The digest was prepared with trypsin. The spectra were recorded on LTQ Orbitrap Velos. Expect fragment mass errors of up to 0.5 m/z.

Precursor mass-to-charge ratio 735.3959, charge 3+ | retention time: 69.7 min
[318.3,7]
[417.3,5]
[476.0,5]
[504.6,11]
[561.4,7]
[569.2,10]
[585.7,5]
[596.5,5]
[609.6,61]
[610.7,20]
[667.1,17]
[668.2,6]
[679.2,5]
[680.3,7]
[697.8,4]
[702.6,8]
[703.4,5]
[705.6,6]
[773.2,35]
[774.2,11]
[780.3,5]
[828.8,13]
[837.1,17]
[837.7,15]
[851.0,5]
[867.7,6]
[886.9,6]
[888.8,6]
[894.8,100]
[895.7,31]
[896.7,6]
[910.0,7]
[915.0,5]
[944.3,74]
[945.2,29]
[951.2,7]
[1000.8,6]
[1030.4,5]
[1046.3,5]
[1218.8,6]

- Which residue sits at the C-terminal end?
  Residue: arginine (R).

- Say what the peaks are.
  569.2 -> y5, 476.0 -> y9 2+, 504.6 -> y10 2+ +G, 609.6 -> y12 2+ +PL, 837.1 -> y16 2+, 894.8 -> y17 2+ +D, 944.3 -> y18 2+ +V, 1000.8 -> y19 2+ +L, 318.3 -> b3 +M(ox)GL, 417.3 -> b4 +V, 679.2 -> y6-H2O, 667.1 -> y13 2+ or b13-H2O 2+, 773.2 -> y15 2+ or b7

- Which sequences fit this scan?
  M(ox)GLVDQLVDPLGPGVKPPEAR 0.99